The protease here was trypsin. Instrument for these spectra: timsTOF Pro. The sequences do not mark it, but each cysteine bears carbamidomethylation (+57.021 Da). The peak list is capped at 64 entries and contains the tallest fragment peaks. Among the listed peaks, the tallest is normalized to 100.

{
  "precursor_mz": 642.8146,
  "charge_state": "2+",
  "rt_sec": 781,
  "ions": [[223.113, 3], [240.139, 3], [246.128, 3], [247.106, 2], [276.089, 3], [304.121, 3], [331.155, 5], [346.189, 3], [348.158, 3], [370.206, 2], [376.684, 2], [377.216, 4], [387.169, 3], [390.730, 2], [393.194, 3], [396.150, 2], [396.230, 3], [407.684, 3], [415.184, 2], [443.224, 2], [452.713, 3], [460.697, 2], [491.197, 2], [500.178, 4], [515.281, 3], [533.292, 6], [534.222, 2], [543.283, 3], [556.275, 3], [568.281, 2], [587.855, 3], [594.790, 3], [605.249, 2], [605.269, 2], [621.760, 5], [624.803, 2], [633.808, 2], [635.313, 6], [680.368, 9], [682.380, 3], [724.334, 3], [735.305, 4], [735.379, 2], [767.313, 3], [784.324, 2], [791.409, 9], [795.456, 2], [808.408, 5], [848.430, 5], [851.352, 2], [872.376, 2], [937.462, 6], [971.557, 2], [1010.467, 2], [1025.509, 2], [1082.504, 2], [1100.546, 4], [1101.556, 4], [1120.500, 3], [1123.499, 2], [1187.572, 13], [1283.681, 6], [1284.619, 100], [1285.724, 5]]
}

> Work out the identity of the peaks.
| m/z | ion |
|---|---|
| 533.292 | y4 |
| 680.368 | y5 +F |
| 808.408 | y6 +Q |
| 937.462 | y7 +E |
| 1100.546 | y8 +Y |
| 1187.572 | y9 +S |
| 348.158 | b3 +PSY |
| 605.249 | b5 +EQ |
| 515.281 | y4-H2O |
| 1082.504 | y8-H2O |
| 735.305 | b6-NH3 |
| 1120.500 | b9-H2O |
| 633.808 | precursor-H2O^2 |
| 1284.619 | precursor |
| 1101.556 | y8 13C |

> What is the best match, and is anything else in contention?
1) PSYEQFEKEK (0.99)

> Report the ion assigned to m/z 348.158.
The peak at m/z 348.158 belongs to b3, i.e. the first 3 residues (PSY), charge 1+.

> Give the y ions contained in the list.
y4, y5, y6, y7, y8 and y9.

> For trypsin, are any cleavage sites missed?
Missed cleavage count: 1; located after K8.